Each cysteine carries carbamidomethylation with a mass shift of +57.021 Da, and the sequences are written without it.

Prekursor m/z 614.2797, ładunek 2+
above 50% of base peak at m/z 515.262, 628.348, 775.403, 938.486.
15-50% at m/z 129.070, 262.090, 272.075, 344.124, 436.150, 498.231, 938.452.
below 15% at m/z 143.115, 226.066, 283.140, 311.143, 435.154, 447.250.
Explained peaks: y4 (515.262) | y5 (628.348) | y6 (775.403) | y7 (938.486) | y4-NH3 (498.231) | b2-H2O (272.075) | a2 (262.090)
Peptide: (ac)-SCYFIPNER - 99%
Calculated mass: 1226.5390 Da | Intensity explained: 72% | Backbone bonds with an ion: 4 of 8 | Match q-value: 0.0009 | Source protein: Beta-microseminoprotein (MSMB, Q3I204) | Location: 1-9 | Organism: Pongo pygmaeus

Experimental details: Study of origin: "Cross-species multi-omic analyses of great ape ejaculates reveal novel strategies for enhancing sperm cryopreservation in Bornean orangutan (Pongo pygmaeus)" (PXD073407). Organisms in this study: Pan troglodytes and Pongo pygmaeus. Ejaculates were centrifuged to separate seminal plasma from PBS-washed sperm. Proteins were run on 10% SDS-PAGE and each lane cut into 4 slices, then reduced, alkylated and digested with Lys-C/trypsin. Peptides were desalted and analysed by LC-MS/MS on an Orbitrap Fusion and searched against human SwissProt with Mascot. The sample: material: seminal plasma. The proteins underwent trypsin digestion. Acquired on Orbitrap Fusion.